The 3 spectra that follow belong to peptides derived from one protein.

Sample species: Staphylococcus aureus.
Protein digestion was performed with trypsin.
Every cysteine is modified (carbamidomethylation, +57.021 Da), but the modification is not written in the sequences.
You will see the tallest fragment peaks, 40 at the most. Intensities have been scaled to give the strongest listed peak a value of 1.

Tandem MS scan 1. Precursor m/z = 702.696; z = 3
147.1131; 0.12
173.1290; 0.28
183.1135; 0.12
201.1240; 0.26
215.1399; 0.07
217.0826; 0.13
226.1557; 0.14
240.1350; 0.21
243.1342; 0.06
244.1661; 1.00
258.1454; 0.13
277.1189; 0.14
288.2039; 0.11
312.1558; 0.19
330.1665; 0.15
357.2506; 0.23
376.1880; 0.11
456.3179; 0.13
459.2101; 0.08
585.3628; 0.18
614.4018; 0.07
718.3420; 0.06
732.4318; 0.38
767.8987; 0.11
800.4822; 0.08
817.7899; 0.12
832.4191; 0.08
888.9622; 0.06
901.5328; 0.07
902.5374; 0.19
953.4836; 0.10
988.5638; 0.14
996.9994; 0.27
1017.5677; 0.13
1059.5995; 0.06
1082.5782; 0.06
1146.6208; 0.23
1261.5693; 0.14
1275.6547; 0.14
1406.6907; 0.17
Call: ISEIEKMEEDGLFEVLPK (0.99)
Fragment annotation: 147.1131: y1+, 173.1290: a2+, 183.1135: b2-H2O+, 201.1240: b2+, 215.1399: int. EI-CO, 217.0826: int. SE, 226.1557: y2-H2O+, 240.1350: int. EK-H2O, 243.1342: int. EI, 244.1661: y2+, 258.1454: int. EK, 277.1189: int. FE, 312.1558: b3-H2O+, 330.1665: b3+, 357.2506: y3+, 376.1880: int. FEV, 456.3179: y4+, 459.2101: int. SEIE, 585.3628: y5+, 732.4318: y6+, 767.8987: y13++, 832.4191: y14++, 888.9622: y15++, 902.5374: y8+, 953.4836: y16++, 996.9994: y17++, 1017.5677: y9+, 1261.5693: b11+, 1275.6547: y11+, 1406.6907: y12+

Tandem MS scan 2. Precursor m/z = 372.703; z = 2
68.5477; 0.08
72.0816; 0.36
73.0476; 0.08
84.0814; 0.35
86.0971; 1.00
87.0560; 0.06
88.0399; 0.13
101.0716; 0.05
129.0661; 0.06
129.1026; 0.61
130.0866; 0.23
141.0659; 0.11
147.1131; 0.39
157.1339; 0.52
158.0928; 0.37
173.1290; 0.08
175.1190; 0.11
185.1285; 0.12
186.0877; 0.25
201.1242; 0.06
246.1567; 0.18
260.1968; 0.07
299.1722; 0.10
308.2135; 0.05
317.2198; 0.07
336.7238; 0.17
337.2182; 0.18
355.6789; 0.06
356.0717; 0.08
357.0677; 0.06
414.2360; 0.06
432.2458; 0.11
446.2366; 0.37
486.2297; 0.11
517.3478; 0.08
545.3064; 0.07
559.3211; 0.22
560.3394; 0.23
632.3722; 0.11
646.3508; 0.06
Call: NAIAEAR (0.98)
Fragment annotation: 86.0971: immonium L/I, 87.0560: a1+, 158.0928: a2+, 175.1190: y1+, 186.0877: b2+, 246.1567: y2+, 299.1722: b3+, 446.2366: y4+, 559.3211: y5+

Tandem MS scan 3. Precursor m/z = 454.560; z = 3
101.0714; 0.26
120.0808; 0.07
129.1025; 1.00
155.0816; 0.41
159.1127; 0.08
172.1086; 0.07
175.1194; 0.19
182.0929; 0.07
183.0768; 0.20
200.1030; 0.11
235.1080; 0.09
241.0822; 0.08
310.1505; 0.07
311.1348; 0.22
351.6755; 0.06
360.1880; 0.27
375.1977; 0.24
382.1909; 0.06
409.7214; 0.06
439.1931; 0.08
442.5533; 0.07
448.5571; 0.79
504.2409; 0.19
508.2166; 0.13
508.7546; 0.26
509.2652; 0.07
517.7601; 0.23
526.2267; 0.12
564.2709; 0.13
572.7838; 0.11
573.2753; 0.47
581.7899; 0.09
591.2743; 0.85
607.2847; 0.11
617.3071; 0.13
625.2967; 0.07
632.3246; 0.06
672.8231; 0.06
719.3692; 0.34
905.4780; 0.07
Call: QAQESVKSEAER (0.99)
Fragment annotation: 101.0714: a1+, 172.1086: a2+, 175.1194: y1+, 182.0929: b2-H2O+, 183.0768: b2-NH3+, 200.1030: b2+, 310.1505: b3-H2O+, 311.1348: b3-NH3+, 351.6755: y6-NH3++, 360.1880: y6++, 375.1977: y3+, 409.7214: y7++, 439.1931: b4-H2O+, 448.5571: p-H2O+++, 504.2409: y4+, 508.7546: y9-H2O++, 517.7601: y9++, 526.2267: b5-H2O+, 572.7838: y10-H2O++, 573.2753: y10-NH3++, 581.7899: y10++, 591.2743: y5+, 617.3071: y11++, 625.2967: b6-H2O+, 719.3692: y6+, 905.4780: y8+

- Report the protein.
  Small ribosomal subunit protein uS2 (rpsB, P66543).

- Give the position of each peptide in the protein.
  QAQESVKSEAER (75-86), ISEIEKMEEDGLFEVLPK (114-131), NAIAEAR (171-177).

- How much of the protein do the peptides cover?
  The coverage comes to 37 of 255 residues, or 15%.